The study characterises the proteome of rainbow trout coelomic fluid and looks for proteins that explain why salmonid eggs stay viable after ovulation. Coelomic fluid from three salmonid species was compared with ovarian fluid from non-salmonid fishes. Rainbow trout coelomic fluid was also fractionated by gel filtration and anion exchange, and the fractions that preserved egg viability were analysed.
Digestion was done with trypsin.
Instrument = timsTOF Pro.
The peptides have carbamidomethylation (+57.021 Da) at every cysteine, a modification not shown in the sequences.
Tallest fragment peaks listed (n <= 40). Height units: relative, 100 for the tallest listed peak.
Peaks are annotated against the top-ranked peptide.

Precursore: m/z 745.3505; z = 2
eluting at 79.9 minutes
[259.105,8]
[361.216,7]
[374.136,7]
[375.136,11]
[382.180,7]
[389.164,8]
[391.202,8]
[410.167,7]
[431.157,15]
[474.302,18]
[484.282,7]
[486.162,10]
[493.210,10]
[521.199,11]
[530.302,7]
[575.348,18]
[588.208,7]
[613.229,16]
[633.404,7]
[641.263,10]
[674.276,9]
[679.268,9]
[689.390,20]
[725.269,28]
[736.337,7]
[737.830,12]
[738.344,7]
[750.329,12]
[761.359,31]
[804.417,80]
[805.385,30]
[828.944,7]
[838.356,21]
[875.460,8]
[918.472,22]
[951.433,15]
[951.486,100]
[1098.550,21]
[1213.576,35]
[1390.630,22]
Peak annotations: y8 at 951.486, y7 at 804.417, y10 at 1213.576, y9 at 1098.550, y6 at 689.390, y4 at 474.302, y5 at 575.348, b4-H2O at 521.199, b2-H2O at 259.105, y3 at 361.216, b3-H2O at 374.136, parent-H2O^2 at 736.337, FDF internal at 410.167
Peptide matches:
1. EFDFFDNTIVSR	99%
Modifications: none | Error: -1.4 ppm | Share of listed intensity explained: 49% | Measured neutral mass: 1488.686 Da